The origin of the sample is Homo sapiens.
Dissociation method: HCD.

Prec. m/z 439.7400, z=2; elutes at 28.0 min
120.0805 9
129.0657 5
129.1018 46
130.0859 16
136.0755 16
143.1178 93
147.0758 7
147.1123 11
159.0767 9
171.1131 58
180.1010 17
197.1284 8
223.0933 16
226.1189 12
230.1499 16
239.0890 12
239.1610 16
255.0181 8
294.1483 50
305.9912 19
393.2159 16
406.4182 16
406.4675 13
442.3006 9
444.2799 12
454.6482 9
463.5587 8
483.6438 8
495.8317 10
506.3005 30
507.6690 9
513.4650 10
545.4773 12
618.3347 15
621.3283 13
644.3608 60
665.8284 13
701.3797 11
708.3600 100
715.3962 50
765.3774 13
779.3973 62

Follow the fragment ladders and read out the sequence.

The 2+ precursor ion, m/z 439.7400, has neutral mass 877.465 Da.

y ladder as read from the C-terminus, with water plus a proton (19.018) as the base:
y1 147.1123: +128.0945 = K
y2 294.1483: +147.0360 = M(+15.99)
y3 393.2159: +99.0676 = V
y4 506.3005: +113.0846 = L/I
y5 621.3283: +115.0278 = D
y6 708.3600: +87.0317 = S
y7 779.3973: +71.0373 = A
From the final y ion to the whole peptide (MH+): 99.08 = V

Sequence matched: VASDLVM[+15.9949]K (theoretical mass 877.458 Da). Note that the steps do not separate L from I.

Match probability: 0.90
Fragment matches: y1-H2O = 129.1018; y1-NH3 = 130.0859; a2 = 143.1178; y1 = 147.1123; internal AS = 159.0767; b2 = 171.1131; a3 = 230.1499; y2 = 294.1483; y3 = 393.2159; y4-CH4SO = 442.3006; y4 = 506.3005; y5 = 621.3283; y6-CH4SO = 644.3608; y6 = 708.3600; y7-CH4SO = 715.3962; y7 = 779.3973